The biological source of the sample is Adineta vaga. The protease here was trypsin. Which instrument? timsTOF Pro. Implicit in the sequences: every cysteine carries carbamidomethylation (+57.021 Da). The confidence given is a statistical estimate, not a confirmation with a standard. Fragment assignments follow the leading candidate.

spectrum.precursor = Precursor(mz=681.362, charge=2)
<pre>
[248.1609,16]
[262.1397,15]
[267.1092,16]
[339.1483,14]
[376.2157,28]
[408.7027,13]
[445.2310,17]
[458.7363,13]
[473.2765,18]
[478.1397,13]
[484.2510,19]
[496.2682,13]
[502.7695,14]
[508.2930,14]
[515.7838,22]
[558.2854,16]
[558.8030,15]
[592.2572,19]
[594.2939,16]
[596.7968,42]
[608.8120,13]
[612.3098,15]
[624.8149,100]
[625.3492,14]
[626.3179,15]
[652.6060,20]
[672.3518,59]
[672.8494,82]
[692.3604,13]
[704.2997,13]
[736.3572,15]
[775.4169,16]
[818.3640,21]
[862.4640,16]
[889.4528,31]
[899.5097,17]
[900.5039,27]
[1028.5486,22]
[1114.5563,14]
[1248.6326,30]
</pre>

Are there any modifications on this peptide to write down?
No modification to report.

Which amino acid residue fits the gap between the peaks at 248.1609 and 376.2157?
Gap 128.0548: glutamine (Q), residue mass 128.0586.

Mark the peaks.
624.8149 y11++; 672.8494 p-NH3++; 672.3518 p-H2O++; 889.4528 b8; 1248.6326 y11; 376.2157 y3; 1028.5486 y9; 473.2765 y4; 899.5097 y8; 445.2310 b8++; 775.4169 b7; 248.1609 y2; 1114.5563 b10

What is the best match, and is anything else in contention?
IGYEGVRNPQTK
Reliability: 99%

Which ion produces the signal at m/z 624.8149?
The ion at m/z 624.8149 is y11++, corresponding to the last 11 residues (GYEGVRNPQTK), charge 2+.